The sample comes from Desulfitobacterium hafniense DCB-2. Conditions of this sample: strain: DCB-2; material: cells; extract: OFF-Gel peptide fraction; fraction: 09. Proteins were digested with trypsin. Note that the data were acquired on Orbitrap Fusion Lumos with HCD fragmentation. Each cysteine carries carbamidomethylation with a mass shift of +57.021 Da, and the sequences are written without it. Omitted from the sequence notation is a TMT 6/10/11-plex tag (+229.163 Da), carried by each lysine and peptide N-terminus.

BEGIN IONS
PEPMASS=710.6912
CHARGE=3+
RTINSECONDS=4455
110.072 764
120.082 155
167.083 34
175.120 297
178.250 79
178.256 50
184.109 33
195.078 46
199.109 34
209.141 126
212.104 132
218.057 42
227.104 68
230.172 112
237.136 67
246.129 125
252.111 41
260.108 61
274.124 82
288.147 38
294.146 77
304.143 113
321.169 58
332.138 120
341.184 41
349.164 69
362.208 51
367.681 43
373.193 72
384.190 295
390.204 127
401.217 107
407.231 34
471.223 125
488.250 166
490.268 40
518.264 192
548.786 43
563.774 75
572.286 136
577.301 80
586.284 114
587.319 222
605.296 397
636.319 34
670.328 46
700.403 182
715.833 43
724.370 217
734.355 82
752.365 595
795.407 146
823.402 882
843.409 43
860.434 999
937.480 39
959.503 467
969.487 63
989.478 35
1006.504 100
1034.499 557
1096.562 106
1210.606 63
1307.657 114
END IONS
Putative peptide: CQSFAPNHVCIVSPER
Conf.: very strong, 99%
Could also be: none
Modified residues: only the fixed ones
Calculated mass: 2129.0349 Da
Mass error: +7.9 ppm
Explained intensity: 88%
Cleavages seen: 14 of 15
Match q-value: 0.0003
Protein: CO-methylating acetyl-CoA synthase (Dhaf_2797, B8FXA2)
Measured neutral mass: 2129.052 Da
Cleavage: one end was not made by the enzyme
Explained peaks:
y7	860.434
b5	823.402
Imm-H	110.072
b4	752.365
b7	1034.499
y8	959.503
b3	605.296
y1	175.120
y3-NH3	384.190
y5	587.319
a4	724.370
b2	518.264
y6	700.403
y4	488.250
Imm-F	120.082
a5	795.407
int(PN)	212.104
b1	390.204
int(HV-CO)	209.141
y4-NH3	471.223
int(CI-CO)	246.129
y11	1307.657
b8(2+)	586.284
intact tag	230.172
y3	401.217
y9	1096.562
a7	1006.504
int(CI)	274.124
b4-H2O	734.355
a3	577.301
int(VCI)	373.193
int(PNH)	349.164
int(PE)	227.104
int(HV)	237.136
y10	1210.606
int(VC)	260.108
a1	362.208
y7-NH3	843.409
b10(2+)	715.833
y9(2+)	548.786
int(NH)	252.111
a2	490.268
int(PE-CO)	199.109
int(PN-CO)	184.109